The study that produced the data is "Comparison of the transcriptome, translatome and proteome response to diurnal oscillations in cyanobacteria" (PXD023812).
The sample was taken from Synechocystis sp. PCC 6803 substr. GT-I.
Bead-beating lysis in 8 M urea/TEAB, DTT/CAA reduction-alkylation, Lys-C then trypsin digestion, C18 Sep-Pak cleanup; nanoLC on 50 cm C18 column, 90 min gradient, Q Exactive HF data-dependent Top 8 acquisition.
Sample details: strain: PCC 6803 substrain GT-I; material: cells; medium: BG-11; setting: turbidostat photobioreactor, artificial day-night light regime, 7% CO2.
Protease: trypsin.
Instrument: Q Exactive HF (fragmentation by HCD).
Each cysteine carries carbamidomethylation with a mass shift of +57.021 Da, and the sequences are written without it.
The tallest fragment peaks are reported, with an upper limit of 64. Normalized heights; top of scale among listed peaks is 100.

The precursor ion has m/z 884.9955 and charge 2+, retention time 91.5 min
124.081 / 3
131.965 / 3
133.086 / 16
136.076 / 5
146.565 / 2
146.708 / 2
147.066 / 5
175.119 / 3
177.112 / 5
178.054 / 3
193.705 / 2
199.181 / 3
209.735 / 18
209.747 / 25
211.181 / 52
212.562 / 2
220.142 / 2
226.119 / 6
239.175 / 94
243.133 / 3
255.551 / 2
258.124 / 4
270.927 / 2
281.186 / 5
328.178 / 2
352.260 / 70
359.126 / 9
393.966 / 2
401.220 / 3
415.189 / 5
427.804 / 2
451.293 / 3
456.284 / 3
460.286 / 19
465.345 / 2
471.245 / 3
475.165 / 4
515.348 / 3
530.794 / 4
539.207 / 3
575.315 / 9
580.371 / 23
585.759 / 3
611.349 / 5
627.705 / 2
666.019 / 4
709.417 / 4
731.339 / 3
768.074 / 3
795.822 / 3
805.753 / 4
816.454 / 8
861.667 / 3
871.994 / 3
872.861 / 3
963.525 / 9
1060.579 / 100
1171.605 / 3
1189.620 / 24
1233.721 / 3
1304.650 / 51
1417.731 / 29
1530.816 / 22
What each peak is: y1 +R 175.119 | y4 +ALT 460.286 | y5 +D 575.315 | y8 +GAL 816.454 | y9 +F 963.525 | y10 +P 1060.579 | y10(2+) 530.794 | y11 +E 1189.620 | y12 +D 1304.650 | y13 +L 1417.731 | y14 +L 1530.816 | b2 +(+26.02)-VL 239.175 | b3 +L 352.260 | b4 +L 465.345 | b5 +D 580.371 | b6 +E 709.417 | y11-H2O 1171.605 | a2 211.181 | int(LLDE) 471.245
Leading candidate: (+26.02)-VLLLDEPFGALDALTR (prob. 85%); else something unlisted (prob. 15%)
Intensity explained: 73% | Backbone bonds with an ion: 10 of 15 | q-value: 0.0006 | Protein: Nitrate import ATP-binding protein NrtC (nrtC, P73450) | Protein positions: 159-174 | Protein's organism: Synechocystis sp. | Observed mass: 1767.976 Da | Residues whose order the peaks leave open: V1-L2, G9-L11, A13-T15